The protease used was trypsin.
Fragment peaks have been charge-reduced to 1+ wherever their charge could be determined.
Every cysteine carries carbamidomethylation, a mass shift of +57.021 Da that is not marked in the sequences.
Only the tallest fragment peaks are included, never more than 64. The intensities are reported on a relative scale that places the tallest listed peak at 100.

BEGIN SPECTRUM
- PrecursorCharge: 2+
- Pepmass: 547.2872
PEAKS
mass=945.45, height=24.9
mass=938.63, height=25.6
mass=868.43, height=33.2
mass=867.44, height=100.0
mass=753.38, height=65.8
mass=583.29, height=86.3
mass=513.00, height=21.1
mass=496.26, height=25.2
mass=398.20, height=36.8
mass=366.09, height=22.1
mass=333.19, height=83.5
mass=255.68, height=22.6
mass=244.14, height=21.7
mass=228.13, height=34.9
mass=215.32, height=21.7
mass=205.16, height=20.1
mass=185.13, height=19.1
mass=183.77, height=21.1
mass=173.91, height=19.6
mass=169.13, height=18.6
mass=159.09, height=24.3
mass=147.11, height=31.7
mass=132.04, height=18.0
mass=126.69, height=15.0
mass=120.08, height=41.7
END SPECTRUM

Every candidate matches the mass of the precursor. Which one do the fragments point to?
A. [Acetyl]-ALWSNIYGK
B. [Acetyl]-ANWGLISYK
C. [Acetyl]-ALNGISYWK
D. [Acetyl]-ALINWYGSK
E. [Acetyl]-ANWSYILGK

[Acetyl]-ALNGISYWK, candidate C. b and y ion matches: 2 for A, 1 for B, 7 for C, 2 for D and 1 for E.

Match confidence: 0.99
Annotated peaks: y1 = 147.11, W immonium = 159.09, int(LN) = 228.13, y2 = 333.19, b4 = 398.20, y3 = 496.26, y4 = 583.29, y6 = 753.38, y7 = 867.44